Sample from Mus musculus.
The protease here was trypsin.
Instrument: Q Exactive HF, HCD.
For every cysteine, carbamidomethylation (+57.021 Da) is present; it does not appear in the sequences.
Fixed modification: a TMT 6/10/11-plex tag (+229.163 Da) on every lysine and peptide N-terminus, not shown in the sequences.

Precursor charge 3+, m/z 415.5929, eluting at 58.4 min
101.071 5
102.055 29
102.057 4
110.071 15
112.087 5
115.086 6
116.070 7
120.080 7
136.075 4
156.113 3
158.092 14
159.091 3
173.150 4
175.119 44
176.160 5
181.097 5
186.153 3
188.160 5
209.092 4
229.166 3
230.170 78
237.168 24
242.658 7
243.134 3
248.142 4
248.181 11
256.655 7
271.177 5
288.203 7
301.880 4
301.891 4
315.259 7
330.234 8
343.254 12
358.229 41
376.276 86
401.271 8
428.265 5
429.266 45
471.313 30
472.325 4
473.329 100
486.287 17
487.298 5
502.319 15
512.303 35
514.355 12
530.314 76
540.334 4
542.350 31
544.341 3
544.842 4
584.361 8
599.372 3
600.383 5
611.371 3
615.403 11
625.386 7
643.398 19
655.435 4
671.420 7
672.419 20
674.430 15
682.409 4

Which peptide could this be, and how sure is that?
QATLEPK
Conf.: 99%

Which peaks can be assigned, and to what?
101.071 → imm. Q
102.055 → imm. E
230.170 → whole tag
237.168 → y2++
243.134 → internal LE
330.234 → a1
358.229 → b1
376.276 → y1
401.271 → a2
429.266 → b2
473.329 → y2
502.319 → a3
512.303 → b3-H2O
530.314 → b3
584.361 → y3-H2O
615.403 → a4
625.386 → b4-H2O
643.398 → b4

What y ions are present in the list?
y1 and y2.

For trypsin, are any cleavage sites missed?
None were missed.

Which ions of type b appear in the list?
b1, b2, b3 and b4.

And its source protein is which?
Junctophilin-2 (Jph2, Q9ET78), residues 619 to 625.